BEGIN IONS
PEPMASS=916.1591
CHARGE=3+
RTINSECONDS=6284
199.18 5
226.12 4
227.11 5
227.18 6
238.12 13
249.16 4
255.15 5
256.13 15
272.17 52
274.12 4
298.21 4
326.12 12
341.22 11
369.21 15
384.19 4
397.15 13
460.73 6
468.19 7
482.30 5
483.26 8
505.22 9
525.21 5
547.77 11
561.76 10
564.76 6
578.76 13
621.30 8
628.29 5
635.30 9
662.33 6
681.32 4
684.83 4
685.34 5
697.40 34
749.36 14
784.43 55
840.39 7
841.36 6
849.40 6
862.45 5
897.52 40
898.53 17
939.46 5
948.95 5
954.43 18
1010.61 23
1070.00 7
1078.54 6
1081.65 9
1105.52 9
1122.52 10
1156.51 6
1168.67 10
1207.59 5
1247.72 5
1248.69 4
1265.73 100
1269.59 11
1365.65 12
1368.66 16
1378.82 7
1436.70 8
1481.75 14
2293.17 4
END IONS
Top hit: IC(cam)GVLC(cam)HNPAFVLPSALISPAVSAPR
Conf.: 99%
Elemental formula: C123H200N34O33S2
Calculated monoisotopic mass: 2745.4458 Da
Precursor mass error: +3.5 ppm
Explained intensity: 67%
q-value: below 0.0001
Residues the ladder does not order: I1-C2, G3-H7, P9-A10, P20-A24, P25-R26
Peak assignments: [(1265.73, "y(13)"), (784.43, "y(8)"), (272.17, "y(2)"), (897.52, "y(9)"), (697.40, "y(7)"), (1010.61, "y(10)"), (954.43, "b(8)"), (1368.66, "b(12)"), (256.13, "int(PSA)"), (369.21, "int(LPSA)"), (1481.75, "b(13)"), (238.12, "int(PSA-H2O)"), (1269.59, "b(11)"), (561.76, "b(10)²⁺"), (1122.52, "b(10)"), (1168.67, "y(12)"), (635.30, "b(11)²⁺"), (1081.65, "y(11)"), (840.39, "b(7)"), (1378.82, "y(14)"), (227.18, "int(LI)"), (482.30, "int(PSALI)"), (1247.72, "y(13)-H2O"), (255.15, "y(2)-NH3"), (199.18, "int(LI-CO)"), (685.34, "b(12)²⁺ 13C"), (684.83, "b(12)²⁺"), (298.21, "int(ALI)"), (274.12, "b(2)"), (1248.69, "y(13)-NH3")]

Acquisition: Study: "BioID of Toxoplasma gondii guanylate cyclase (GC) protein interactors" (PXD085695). Sample organism: Toxoplasma gondii RH. Tachyzoites grown in HFF with 160 µM biotin for 18 h, lysed in RIPA; streptavidin magnetic bead capture, stringent washes, on-bead trypsin digestion; nanoLC-MS/MS on CSH C18 (2 h gradient), Q Exactive HF. Sample conditions: strain: RH; material: tachyzoites (purified from human foreskin fibroblasts); treatment: biotin 160 µM; time: 18 h; medium: D10 medium on human foreskin fibroblasts; extract: streptavidin pull-down of biotinylated proteins, on-bead trypsin digest. The peptides come from proteins digested with trypsin.